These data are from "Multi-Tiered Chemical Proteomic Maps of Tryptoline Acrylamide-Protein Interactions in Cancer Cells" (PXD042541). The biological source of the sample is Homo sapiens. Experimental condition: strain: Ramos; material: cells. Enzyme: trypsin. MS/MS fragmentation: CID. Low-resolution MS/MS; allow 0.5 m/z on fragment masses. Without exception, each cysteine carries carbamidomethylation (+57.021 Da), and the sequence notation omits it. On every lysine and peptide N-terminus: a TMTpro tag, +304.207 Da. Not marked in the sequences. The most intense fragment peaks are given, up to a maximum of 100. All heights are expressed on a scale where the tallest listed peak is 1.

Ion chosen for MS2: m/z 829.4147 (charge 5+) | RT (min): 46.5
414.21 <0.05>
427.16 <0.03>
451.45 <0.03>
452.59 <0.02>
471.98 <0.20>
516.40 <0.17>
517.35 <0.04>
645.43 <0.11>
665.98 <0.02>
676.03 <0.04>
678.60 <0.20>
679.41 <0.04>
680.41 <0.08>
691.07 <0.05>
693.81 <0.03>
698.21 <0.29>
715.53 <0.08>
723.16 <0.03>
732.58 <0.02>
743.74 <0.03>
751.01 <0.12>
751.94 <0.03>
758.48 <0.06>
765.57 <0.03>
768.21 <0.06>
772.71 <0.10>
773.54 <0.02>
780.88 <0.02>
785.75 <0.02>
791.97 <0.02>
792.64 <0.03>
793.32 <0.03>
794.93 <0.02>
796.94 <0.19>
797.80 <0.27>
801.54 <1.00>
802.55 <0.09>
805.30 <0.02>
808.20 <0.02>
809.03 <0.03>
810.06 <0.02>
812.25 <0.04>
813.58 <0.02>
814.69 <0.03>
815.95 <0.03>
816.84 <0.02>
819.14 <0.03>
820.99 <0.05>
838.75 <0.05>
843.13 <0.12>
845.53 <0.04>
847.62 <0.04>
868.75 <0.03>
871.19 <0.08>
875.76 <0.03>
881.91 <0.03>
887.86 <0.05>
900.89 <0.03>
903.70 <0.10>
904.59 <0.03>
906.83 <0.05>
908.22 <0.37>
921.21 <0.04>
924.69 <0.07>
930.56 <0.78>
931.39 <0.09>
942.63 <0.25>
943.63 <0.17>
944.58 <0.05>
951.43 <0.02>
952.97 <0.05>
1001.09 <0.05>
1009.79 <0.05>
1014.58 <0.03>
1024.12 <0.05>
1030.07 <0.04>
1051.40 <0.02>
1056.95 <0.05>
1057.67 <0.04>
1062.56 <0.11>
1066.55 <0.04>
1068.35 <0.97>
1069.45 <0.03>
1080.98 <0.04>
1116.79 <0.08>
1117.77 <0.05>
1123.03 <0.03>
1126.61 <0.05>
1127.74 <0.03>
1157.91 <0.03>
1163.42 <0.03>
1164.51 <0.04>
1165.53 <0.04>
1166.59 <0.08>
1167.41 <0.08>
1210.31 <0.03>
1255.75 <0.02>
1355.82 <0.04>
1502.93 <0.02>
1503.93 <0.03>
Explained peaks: 1068.35: b(28)(3+) | 930.56: b(24)(3+) | 908.22: y(26)-H2O(3+) | 942.63: y(8) | 678.60: y(12)(2+) | 471.98: y(8)(2+) | 516.40: y(4) | 943.63: y(8)+i | 843.13: b(13)(2+) | 645.43: y(5) | 758.48: y(6) | 845.53: y(7) | 1057.67: y(9) | 517.35: y(4)+i | 1355.82: y(12)
Match: IAVSTQAWNQHSGVVRPDGHSQGAPNSDPSLEPEDR
Chance of being right: 0.98
Molecular formula: C169[13C]7H273N53[15N]2O61; Calculated monoisotopic mass: 4142.0127 Da; Intensity explained: 41%; Bonds covered: 8 of 35; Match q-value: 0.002; Source protein: Double-stranded RNA-specific adenosine deaminase (ADAR, P55265); Position in protein: 197-232; Residues whose order the peaks leave open: I1-G13, V14-A24, P25-S27, P33-R36